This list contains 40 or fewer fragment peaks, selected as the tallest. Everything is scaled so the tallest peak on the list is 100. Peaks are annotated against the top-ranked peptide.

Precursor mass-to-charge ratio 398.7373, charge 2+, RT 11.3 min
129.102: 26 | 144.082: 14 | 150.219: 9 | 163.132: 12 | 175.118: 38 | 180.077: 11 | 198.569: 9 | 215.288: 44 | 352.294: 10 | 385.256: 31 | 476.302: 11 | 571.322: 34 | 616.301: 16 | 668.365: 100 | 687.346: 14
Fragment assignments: 175.118 y1, 385.256 y3, 571.322 y5, 668.365 y6
First choice: KPGEPLR (99%)
Modifications: none | Calculated monoisotopic mass: 795.4603 Da | Explained intensity: 54% | Bond coverage: 4 of 6 | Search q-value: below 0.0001 | Source protein: Urease accessory protein UreG (ureG, P9WFE3) | Protein positions: 21-27

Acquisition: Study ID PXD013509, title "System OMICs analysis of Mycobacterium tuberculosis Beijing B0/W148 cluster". Species of origin: Mycobacterium tuberculosis. Cells grown statically in Middlebrook 7H9 with OADC, bead-beating lysis, SDS/DTT, 1D SDS-PAGE, in-gel trypsin digestion (fractionated or total load), C18 cleanup; nano-LC C18 with Q Exactive HF, data-dependent top-25 HCD. The sample: material: cells; medium: Middlebrook 7H9 with OADC; extract: whole-cell lysate, in-gel trypsin digest. The sample was digested using trypsin.